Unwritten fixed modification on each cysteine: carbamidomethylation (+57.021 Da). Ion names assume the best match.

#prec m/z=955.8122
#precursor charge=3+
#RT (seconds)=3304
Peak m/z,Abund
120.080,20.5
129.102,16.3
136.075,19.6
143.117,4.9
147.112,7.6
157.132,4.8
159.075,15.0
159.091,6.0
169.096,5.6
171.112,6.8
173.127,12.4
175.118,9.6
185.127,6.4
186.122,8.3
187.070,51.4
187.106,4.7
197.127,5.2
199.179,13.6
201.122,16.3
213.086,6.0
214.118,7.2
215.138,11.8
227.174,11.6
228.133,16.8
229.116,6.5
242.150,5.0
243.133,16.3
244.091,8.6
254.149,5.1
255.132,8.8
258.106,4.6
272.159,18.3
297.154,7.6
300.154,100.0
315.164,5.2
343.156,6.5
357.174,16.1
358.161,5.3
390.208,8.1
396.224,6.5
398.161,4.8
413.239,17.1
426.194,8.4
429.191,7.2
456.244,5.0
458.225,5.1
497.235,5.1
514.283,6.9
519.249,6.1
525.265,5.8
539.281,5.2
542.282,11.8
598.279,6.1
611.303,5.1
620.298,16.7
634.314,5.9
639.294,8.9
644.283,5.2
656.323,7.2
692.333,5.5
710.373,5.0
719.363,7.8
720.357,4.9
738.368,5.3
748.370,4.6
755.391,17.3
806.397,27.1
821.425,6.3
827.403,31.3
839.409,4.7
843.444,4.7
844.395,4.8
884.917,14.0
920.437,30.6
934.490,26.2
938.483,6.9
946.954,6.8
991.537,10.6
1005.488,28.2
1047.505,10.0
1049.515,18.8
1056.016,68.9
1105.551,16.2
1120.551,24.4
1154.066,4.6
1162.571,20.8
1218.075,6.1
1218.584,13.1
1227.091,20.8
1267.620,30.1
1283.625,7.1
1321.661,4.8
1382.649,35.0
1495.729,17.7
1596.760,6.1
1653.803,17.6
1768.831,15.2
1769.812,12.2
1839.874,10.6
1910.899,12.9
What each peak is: 175.118: y1; 390.208: y3; 519.249: y4; 620.298: y5; 719.363: y6; 806.397: y7; 934.490: y8; 1049.515: y9; 525.265: y9(2+); 1120.551: y10; 1267.620: y11; 634.314: y11(2+); 1382.649: y12; 1495.729: y13; 748.370: y13(2+); 1653.803: y15; 827.403: y15(2+); 1768.831: y16; 884.917: y16(2+); 1839.874: y17; 920.437: y17(2+); 1910.899: y18; 1005.488: y19(2+); 1056.016: y20(2+); 1105.551: y21(2+); 1162.571: y22(2+); 1227.091: y23(2+); 1283.625: y24(2+); 187.070: b2; 300.154: b3; 413.239: b4; 542.282: b5; 656.323: b6; 755.391: b7; 946.954: y18-H2O(2+); 1047.505: y20-NH3(2+); 1154.066: y22-NH3(2+); 1218.075: y23-H2O(2+); 1218.584: y23-NH3(2+); 639.294: b6-NH3; 738.368: b7-NH3; 839.409: b8-NH3; 938.483: b9-NH3; 159.075: a2; 272.159: a3; 514.283: a5; 143.117: internal VA-CO; 157.132: internal AL-CO; 169.096: internal SV-H2O; 171.112: internal VA; 173.127: internal VT-CO; 185.127: internal AL; 186.122: internal NV-CO; 187.106: internal SV; 197.127: internal TI-H2O; 199.179: internal LL-CO; 201.122: internal VT; 214.118: internal NV; 215.138: internal TI; 227.174: internal LL; 229.116: internal ID; 242.150: internal VAA; 243.133: internal LE; 244.091: internal EN; 258.106: internal AAD; 297.154: internal NVT-H2O; 315.164: internal NVT; 357.174: internal LEN; 456.244: internal LENV; 120.080: immonium F
First choice: DALLENVTVAADGTIDFADKSVTENTR - confident
PTMs: none
Formula: C121H197N33O47
Matched intensity: 83%
Bonds covered: 23 of 26
Order taken from the database: D1-A2, G13-T14, N25-T26

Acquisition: Conditions of this sample: organism: human gut metagenome; material: feces (ex vivo cultured gut microbiota). Proteolytic enzyme: trypsin. The instrument in this experiment was Orbitrap Exploris 480; ions were fragmented by HCD.